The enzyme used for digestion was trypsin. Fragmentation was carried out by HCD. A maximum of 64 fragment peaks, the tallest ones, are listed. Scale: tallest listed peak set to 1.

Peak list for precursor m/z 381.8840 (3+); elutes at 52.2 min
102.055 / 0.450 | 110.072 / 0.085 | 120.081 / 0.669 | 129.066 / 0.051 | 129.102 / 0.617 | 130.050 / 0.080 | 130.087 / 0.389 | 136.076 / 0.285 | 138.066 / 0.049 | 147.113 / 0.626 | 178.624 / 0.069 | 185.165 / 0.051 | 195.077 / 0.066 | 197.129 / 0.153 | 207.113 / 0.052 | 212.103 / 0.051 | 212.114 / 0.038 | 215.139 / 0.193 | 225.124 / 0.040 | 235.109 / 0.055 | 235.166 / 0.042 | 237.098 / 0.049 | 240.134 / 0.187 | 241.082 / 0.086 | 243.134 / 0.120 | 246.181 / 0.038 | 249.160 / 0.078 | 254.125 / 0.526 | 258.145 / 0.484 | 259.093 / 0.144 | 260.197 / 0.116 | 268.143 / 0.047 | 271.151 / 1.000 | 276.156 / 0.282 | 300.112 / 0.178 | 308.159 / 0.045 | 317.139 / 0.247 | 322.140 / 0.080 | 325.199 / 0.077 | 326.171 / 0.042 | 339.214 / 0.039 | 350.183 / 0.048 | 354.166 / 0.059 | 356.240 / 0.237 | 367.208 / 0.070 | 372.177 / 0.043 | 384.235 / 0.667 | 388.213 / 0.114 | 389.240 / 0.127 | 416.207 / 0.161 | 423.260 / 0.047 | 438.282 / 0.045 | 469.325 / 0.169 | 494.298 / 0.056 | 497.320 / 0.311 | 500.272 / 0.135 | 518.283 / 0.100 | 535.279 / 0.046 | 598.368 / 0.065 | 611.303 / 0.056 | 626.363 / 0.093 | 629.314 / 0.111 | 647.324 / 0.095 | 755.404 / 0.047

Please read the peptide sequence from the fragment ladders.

The 3+ precursor at m/z 381.8840 corresponds to a neutral mass of 1142.630 Da.

With water plus a proton (19.018) as the starting point, the y ladder from the C-terminus reads:
y1 147.113: +128.095 = K
y2 276.156: +129.043 = E
y3 389.240: +113.084 = L/I
y4 518.283: +129.043 = E
y5 647.324: +129.041 = E
Spacing between the final y ion and MH+: 496.31 = an unresolved gap

Series: b; read from: N-terminus; start: a proton (1.007):
b2 271.151: +270.144 = a gap, perhaps N + R
b3 384.235: +113.084 = L/I
b4 497.320: +113.085 = L/I
b5 626.363: +129.043 = E
b6 755.404: +129.041 = E
(MH+ - H2O) less the final b ion: 370.22 = an unresolved gap

Result: {270.144}LLEELEK, incomplete where a mass is shown. L is written for L/I.

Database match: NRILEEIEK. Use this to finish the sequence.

270.144 = NR (calculated 270.144)
Its calculated mass is 1142.630 Da, and the precursor gives 1142.630.

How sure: very high
Peak identities: y1 +K = 147.113, y2 +E = 276.156, y3 +I = 389.240, y4 +E = 518.283, y5 +E = 647.324, b2 +NR = 271.151, b3 +I = 384.235, b4 +L = 497.320, b5 +E = 626.363, b6 +E = 755.404, y1-H2O = 129.102, y1-NH3 = 130.087, y2-H2O = 258.145, y4-H2O = 500.272, y5-H2O = 629.314, b2-NH3 = 254.125, b3-NH3 = 367.208, a3 = 356.240, a4 = 469.325, a5 = 598.368, internal LE-CO = 215.139, internal LE-H2O = 225.124, internal EE-H2O = 241.082, internal LE = 243.134, internal EE = 259.093, internal LEE-H2O = 354.166, internal LEE = 372.177, imm. E = 102.055